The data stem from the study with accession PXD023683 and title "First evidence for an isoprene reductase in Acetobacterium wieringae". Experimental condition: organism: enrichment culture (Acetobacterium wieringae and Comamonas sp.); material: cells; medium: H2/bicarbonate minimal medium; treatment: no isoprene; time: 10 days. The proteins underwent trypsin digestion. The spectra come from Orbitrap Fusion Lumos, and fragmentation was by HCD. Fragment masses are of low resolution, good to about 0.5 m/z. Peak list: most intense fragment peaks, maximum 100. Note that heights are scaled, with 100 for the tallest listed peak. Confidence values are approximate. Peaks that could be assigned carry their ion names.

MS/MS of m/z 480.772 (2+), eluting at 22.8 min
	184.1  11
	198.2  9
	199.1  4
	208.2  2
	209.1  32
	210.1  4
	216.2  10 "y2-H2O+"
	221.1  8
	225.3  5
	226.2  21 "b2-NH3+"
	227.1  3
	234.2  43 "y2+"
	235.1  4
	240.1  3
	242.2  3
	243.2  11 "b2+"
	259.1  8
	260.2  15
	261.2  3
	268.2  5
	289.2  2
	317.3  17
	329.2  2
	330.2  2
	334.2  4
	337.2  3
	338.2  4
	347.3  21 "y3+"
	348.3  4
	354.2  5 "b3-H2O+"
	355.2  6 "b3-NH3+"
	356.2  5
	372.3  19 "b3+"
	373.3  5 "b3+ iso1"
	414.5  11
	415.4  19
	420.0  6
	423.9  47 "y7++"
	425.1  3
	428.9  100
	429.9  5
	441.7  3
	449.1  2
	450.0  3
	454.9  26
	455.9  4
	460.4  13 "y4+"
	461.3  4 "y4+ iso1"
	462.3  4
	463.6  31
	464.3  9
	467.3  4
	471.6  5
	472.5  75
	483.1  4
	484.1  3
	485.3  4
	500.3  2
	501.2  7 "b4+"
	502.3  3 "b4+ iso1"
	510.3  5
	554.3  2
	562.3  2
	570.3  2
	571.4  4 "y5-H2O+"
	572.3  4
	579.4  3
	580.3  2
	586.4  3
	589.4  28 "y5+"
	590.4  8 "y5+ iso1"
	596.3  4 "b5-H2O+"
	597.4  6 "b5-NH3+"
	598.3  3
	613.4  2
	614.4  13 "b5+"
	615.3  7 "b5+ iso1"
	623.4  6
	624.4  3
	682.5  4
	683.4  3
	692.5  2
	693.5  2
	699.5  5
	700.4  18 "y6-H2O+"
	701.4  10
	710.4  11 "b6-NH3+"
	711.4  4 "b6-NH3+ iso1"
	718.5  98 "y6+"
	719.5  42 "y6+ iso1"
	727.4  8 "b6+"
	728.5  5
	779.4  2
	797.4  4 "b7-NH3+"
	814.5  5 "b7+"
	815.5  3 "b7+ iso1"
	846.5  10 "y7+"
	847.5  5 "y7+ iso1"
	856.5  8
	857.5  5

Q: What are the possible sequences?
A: NKEEILSK
Match confidence: 99%

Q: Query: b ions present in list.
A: b2, b3, b4, b5, b6 and b7.

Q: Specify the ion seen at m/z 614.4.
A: The signal at m/z 614.4 is annotated b5+: the first 5 residues (NKEEI), charge 1+.

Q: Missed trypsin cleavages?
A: 1 altogether: after K2.